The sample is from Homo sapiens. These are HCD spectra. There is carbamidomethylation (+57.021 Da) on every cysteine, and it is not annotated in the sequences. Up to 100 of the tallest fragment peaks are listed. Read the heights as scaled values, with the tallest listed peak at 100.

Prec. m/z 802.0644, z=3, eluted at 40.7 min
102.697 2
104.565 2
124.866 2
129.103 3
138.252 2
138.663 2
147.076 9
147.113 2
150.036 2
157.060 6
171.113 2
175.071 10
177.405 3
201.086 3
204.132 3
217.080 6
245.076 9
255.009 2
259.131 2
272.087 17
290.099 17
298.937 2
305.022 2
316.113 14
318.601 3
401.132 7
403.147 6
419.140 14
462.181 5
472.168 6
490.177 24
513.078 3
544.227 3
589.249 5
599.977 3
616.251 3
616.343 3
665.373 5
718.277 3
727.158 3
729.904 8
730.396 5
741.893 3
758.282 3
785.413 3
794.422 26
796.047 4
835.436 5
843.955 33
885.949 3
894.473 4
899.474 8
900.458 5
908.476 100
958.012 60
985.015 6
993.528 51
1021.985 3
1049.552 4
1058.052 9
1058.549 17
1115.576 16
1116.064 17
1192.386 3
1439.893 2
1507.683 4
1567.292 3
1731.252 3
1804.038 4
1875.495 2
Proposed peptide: SSDEAVEVEEVIEESRAERIK, firm, 99%
Molecular formula: C99H166N28O41
Error: -2.1 ppm
Cleavages seen: 10 of 20
Protein match: Caveolae-associated protein 1 (CAVIN1, Q6NZI2)
Position in protein: 202-222
Taxon: Homo sapiens
Precursor neutral mass: 2403.171 Da
Peak identities: y1-H2O = 129.103, a2 = 147.076, y1 = 147.113, b2-H2O = 157.060, int(AV) = 171.113, b2 = 175.071, int(EA) = 201.086, int(ES) = 217.080, int(DE) = 245.076, b3-H2O = 272.087, b3 = 290.099, int(DEA) = 316.113, b4-H2O = 401.132, int(SDEA) = 403.147, b4 = 419.140, a5 = 462.181, b5-H2O = 472.168, b5 = 490.177, b6 = 589.249, y11(2+) = 665.373, y12(2+) = 729.904, y13-H2O(2+) = 785.413, y13(2+) = 794.422, y14-NH3(2+) = 835.436, y14(2+) = 843.955, y15-H2O(2+) = 899.474, y15(2+) = 908.476, y16(2+) = 958.012, y17-NH3(2+) = 985.015, y17(2+) = 993.528, y18(2+) = 1058.052, y18(2+) M+1 = 1058.549, y19(2+) = 1115.576